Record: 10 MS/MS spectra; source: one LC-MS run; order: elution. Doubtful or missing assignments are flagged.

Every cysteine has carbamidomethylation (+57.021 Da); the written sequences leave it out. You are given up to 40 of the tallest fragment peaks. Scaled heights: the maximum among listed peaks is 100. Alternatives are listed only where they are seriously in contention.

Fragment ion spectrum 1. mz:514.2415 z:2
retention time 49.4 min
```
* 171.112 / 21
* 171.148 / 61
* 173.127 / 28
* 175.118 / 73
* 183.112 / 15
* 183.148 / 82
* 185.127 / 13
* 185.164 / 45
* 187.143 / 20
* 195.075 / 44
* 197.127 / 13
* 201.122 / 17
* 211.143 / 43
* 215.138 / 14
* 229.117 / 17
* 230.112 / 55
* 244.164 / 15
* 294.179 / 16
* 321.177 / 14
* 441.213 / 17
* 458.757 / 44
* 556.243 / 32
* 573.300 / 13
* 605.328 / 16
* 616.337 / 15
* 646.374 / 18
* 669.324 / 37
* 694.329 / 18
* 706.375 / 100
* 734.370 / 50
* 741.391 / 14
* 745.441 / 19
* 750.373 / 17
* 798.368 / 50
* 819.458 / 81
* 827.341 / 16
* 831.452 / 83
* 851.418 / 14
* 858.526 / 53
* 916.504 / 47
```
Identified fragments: a2 at 201.122 | b2 at 229.117 | y2 at 294.179 | y4 at 556.243 | y5-CH4SO at 605.328 | y5 at 669.324 | y6-CH4SO at 734.370 | y6 at 798.368
Sequence: VEELM[Oxidation]DFK selected as M+1
Match confidence: about even
Other contenders: none

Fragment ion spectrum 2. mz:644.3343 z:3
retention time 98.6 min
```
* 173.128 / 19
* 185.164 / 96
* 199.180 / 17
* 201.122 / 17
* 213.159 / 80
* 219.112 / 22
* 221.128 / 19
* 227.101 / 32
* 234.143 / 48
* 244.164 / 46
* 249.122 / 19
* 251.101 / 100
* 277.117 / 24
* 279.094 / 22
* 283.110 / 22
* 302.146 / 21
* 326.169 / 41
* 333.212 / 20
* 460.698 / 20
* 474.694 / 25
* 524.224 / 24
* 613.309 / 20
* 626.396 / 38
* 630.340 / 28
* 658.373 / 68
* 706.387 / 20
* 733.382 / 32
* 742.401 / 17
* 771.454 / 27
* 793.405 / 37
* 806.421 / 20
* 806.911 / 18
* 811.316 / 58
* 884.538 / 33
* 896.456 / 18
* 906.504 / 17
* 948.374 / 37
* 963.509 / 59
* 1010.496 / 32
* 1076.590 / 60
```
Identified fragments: y2 at 234.143 | b3-H2O at 302.146 | int PEV at 326.169 | y3 at 333.212 | b9²⁺ at 474.694 | b10²⁺ at 524.224 | y6 at 658.373 | y13²⁺ at 706.387 | y14-NH3²⁺ at 733.382 | y7 at 771.454 | y15²⁺ at 806.421 | b8 at 811.316 | y8 at 884.538 | b9 at 948.374
Sequence: ATFEAPGDHVILPEVVSK plus a sodium ion in place of a proton (+21.982 Da), site not determined
Match confidence: highly likely
Other contenders: none

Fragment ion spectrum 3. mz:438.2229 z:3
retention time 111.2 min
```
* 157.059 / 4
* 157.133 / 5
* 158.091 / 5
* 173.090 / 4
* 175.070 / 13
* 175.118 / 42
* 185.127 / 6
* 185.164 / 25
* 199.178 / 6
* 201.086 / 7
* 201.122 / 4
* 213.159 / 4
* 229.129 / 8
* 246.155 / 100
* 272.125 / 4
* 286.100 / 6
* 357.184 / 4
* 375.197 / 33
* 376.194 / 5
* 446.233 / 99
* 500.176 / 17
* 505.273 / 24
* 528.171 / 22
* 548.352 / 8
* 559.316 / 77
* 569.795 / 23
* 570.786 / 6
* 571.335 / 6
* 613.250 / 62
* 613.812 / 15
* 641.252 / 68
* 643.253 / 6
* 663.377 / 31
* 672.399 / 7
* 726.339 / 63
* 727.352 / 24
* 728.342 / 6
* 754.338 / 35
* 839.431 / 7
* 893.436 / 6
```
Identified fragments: b2-H2O at 157.059 | int AL-CO at 157.133 | y1-NH3 at 158.091 | int AE-CO at 173.090 | b2 at 175.070 | y1 at 175.118 | int AL at 185.127 | int AE at 201.086 | y2-NH3 at 229.129 | y2 at 246.155 | int AEA at 272.125 | y3-H2O at 357.184 | y3 at 375.197 | y4 at 446.233 | a5 at 500.176 | b5 at 528.171 | y5 at 559.316 | y10²⁺ at 569.795 | b6 at 641.252 | y6 at 672.399 | a7 at 726.339 | b7 at 754.338
Sequence: SSEMALILAEAR + a sodium ion in place of a proton (+21.982 Da) (site open)
Match confidence: highly likely
Other contenders: none

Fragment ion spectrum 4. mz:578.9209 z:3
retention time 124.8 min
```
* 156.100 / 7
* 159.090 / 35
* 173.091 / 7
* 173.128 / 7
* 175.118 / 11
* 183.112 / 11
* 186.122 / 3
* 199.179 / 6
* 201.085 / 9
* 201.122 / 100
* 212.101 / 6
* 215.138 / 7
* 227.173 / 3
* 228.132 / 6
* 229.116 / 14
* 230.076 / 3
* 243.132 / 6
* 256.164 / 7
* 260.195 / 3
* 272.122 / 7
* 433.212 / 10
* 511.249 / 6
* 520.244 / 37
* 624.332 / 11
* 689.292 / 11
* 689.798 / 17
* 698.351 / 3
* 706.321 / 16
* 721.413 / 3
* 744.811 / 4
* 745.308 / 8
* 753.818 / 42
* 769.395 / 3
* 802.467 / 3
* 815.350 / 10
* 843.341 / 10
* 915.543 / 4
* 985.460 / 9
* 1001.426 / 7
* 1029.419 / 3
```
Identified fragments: immonium W at 159.090 | y1 at 175.118 | a2 at 201.122 | b2 at 229.116 | y4 at 433.212 | y5 at 520.244 | y6-NH3 at 689.292 | y6 at 706.321 | y13-H2O²⁺ at 744.811 | y13-NH3²⁺ at 745.308 | y13²⁺ at 753.818 | a8 at 815.350 | b8 at 843.341 | a9 at 1001.426 | b9 at 1029.419
Sequence: DIESTGFAWWSGNSR with a sodium ion in place of a proton (+21.982 Da) (unlocalised)
Match confidence: about even
Other contenders: none

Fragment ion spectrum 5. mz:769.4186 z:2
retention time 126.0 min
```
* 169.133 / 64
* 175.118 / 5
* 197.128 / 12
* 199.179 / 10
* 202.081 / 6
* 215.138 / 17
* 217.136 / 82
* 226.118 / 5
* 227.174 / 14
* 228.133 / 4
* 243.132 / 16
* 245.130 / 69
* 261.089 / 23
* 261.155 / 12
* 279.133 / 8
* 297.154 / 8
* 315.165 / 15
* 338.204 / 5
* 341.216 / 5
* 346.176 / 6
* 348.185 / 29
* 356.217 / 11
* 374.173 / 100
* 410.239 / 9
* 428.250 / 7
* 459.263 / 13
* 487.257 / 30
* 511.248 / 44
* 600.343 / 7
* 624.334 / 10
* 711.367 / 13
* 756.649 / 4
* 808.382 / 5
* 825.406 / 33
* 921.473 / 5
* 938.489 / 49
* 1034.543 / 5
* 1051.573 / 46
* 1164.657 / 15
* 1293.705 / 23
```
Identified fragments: no ion series assigned
Sequence: unassigned

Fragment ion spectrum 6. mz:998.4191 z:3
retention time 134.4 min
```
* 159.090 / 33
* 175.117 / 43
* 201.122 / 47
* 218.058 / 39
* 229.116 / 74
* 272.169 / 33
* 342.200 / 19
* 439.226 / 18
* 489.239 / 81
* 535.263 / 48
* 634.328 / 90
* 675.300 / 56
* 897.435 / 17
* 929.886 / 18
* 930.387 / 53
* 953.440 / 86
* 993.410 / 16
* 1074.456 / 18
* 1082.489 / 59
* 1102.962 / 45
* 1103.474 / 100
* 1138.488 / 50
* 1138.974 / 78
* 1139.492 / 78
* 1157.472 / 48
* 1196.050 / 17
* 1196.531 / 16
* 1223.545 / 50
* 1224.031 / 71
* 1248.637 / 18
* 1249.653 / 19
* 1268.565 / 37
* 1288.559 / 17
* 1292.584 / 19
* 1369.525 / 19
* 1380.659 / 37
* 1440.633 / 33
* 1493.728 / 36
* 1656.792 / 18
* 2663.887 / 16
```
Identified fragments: immonium W at 159.090 | y1 at 175.117 | b2 at 218.058 | y4 at 535.263 | y5 at 634.328 | y16²⁺ at 929.886 | y8 at 953.440 | b10 at 993.410 | y19²⁺ at 1074.456 | y9 at 1082.489 | y20²⁺ at 1102.962 | y21²⁺ at 1138.488 | y23²⁺ at 1223.545 | y10 at 1268.565 | b14 at 1369.525
Sequence: CGSNEGLAGFAAPDANGNWEGFDVSLCR plus a sodium ion in place of a proton (+21.982 Da), site not determined
Match confidence: highly likely
Other contenders: none

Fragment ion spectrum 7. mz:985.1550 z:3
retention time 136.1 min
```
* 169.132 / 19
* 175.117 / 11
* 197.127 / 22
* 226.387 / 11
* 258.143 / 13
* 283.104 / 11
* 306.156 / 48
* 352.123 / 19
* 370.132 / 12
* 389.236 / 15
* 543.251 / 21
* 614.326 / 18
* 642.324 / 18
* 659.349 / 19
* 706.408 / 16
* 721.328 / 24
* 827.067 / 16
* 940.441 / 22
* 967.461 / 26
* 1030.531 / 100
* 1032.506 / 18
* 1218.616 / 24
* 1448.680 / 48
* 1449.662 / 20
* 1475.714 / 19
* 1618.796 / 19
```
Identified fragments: int VP-CO at 169.132 | y1 at 175.117 | int VP at 197.127 | y2 at 306.156 | b6-NH3 at 543.251 | b7-NH3 at 642.324 | b7 at 659.349 | y6 at 721.328 | y9 at 1030.531 | y11 at 1218.616 | y13 at 1448.680 | y15 at 1618.796
Sequence: VFNAAGVPVMEGYGLTETSPVISVNDMR
Match confidence: highly likely
Other contenders: none

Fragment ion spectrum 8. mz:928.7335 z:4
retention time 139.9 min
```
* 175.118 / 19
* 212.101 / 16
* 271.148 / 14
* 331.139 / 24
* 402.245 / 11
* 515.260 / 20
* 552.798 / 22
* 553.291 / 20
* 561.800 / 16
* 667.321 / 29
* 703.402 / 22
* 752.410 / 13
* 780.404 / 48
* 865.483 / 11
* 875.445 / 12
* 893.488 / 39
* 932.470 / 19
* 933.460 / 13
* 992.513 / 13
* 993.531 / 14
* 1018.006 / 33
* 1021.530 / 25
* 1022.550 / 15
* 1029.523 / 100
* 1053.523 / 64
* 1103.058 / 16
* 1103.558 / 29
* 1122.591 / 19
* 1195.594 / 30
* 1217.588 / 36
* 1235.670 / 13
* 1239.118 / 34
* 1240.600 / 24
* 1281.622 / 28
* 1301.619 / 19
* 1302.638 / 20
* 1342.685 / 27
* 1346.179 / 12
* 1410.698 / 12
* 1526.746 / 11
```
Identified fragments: no ion series assigned
Sequence: no confident match

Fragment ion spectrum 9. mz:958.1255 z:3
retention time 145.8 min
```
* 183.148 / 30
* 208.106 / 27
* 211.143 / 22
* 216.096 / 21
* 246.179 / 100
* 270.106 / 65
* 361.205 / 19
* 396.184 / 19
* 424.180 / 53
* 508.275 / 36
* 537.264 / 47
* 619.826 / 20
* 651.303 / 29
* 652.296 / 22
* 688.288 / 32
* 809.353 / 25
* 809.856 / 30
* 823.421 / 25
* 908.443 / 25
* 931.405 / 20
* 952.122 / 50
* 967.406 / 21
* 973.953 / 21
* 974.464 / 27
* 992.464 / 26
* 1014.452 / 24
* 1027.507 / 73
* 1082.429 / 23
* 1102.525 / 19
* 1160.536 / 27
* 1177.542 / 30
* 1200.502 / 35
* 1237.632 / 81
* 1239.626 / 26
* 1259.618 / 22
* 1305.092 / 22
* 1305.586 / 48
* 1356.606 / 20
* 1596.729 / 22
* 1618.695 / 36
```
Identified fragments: int LP-CO at 183.148 | b2-H2O at 208.106 | int LP at 211.143 | int TN at 216.096 | y2 at 246.179 | y3 at 361.205 | b4-NH3 at 424.180 | y4 at 508.275 | b5-NH3 at 537.264 | b6-H2O at 651.303 | b6-NH3 at 652.296 | y7 at 823.421 | b9-H2O at 908.443 | precursor-H2O³⁺ at 952.122 | y18²⁺ at 973.953 | y9 at 1027.507 | y21²⁺ at 1102.525 | b12-NH3 at 1200.502 | y11 at 1237.632 | b14-NH3 at 1356.606 | b16-NH3 at 1618.695
Sequence: QPTNLDGSLPGDVGFDPLGFSEVFDVK + a sodium ion in place of a proton (+21.982 Da) (site open)
Match confidence: about even
Other contenders: none

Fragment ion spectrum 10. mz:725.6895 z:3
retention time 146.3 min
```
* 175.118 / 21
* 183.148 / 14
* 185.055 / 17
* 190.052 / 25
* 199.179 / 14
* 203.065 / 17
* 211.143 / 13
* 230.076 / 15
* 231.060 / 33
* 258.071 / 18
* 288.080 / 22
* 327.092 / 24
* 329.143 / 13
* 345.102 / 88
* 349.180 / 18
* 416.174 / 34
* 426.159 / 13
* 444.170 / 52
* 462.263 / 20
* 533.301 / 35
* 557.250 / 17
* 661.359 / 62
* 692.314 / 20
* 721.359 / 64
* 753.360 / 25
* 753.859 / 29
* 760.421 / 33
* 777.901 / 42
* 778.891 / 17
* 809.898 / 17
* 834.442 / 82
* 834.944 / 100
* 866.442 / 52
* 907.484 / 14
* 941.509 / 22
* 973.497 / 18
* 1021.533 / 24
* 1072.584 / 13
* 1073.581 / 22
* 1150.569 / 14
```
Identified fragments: no ion series assigned
Sequence: unassigned

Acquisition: Peptides were generated by digestion with trypsin. Spectra from Q Exactive.